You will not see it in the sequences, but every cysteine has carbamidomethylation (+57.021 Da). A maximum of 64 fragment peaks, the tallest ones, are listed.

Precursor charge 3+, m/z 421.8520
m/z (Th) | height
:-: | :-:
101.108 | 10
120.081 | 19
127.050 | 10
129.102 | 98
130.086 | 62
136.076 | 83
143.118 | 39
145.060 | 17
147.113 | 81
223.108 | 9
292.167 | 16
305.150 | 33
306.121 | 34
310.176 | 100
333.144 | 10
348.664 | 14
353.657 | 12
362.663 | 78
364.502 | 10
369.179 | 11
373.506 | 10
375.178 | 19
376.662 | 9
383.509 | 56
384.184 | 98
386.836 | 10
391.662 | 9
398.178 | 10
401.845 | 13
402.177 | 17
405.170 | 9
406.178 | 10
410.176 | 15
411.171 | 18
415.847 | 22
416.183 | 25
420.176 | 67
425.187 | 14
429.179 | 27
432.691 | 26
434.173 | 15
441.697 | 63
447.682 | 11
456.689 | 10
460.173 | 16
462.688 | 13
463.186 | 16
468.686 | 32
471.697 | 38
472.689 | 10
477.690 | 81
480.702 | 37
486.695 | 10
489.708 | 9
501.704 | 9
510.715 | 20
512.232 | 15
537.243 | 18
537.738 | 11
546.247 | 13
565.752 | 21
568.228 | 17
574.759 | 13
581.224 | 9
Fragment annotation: 147.113 y1, 310.176 y2, 512.232 y4, 489.708 y8^2+, 546.247 y9^2+, 364.502 y9^3+, 574.759 y10^2+, 383.509 y10^3+, 129.102 y1-H2O, 130.086 y1-NH3, 292.167 y2-H2O, 480.702 y8-H2O^2+, 537.243 y9-H2O^2+, 537.738 y9-NH3^2+, 565.752 y10-H2O^2+, 145.060 a2, 415.847 precursor-H2O^3+, 101.108 K immonium, 136.076 Y immonium, 416.183 precursor-H2O^3+ isotope
Call: DGLESVISDYK with a calcium ion in place of two protons (+37.947 Da); the site is not settled [0.90]
Source protein: Complement C5 isoform X1 (c5, A0A1S3PRG9) | Protein positions: 1458-1468 | Protein's organism: Salmo salar | Precursor neutral mass: 1262.534 Da

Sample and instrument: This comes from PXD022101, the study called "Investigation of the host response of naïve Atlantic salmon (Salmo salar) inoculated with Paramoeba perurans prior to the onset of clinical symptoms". The sample was obtained from Salmo salar. Proteolysis: trypsin. Instrument and fragmentation method: Q Exactive, HCD.